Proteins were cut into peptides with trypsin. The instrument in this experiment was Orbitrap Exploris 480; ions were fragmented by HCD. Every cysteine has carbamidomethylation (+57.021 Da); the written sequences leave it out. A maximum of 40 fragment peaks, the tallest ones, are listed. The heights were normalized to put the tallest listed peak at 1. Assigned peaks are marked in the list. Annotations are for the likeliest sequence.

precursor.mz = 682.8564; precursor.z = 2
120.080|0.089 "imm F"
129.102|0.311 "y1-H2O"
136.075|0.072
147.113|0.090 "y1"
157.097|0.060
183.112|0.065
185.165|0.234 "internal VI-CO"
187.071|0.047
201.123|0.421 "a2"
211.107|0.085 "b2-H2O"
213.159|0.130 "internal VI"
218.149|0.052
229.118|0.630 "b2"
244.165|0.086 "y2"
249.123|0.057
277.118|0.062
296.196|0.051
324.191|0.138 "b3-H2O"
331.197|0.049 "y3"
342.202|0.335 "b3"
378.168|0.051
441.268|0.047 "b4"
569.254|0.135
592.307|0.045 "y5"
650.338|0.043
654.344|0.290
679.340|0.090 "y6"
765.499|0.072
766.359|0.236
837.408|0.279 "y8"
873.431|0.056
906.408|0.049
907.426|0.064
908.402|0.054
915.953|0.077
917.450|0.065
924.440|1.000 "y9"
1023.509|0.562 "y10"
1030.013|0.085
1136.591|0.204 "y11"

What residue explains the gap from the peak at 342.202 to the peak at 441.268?
Between the peaks lies a gap of 99.066, matching valine (V), for which the residue mass is 99.068.

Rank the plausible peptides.
- EVIVSASSFNSPK | 99%

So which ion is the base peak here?
m/z 924.440 is labelled y9, which refers to the last 9 residues (SASSFNSPK), charge 1+.

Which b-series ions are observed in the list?
b2, b3 and b4.